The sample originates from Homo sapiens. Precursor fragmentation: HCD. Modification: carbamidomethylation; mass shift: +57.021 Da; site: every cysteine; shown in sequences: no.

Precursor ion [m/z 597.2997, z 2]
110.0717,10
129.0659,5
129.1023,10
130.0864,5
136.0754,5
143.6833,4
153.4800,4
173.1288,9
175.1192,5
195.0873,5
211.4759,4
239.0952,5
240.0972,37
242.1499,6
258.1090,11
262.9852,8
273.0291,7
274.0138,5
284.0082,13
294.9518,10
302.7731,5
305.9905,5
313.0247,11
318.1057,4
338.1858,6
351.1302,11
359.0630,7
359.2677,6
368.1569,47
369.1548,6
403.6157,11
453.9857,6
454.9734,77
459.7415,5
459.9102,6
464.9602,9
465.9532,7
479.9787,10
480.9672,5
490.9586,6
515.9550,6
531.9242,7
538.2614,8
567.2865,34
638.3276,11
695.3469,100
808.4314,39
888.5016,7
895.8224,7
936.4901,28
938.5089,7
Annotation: y1 175.12, y2 338.19, y5 567.29, y6 638.33, y7 695.35, y8 808.43, y9 936.49, b2 258.11, y9-H2O 2+ 459.74, b2-H2O 240.10, b3-H2O 368.16, b5-H2O 538.26, internal-GA 129.07, internal-QL 242.15, imm Y 136.08
Putative IDs:
- EQQLGATGAYR (99%)
Mods: none | Chemical formula: C50H80N16O18 | Calculated monoisotopic mass: 1192.5836 Da | Protein: Cerebellar degeneration-related protein 2 (CDR2, Q01850) | Organism: Homo sapiens | Neutral mass: 1192.585 Da | Order not fixed by the main ion series: E1-Q2, T7-A9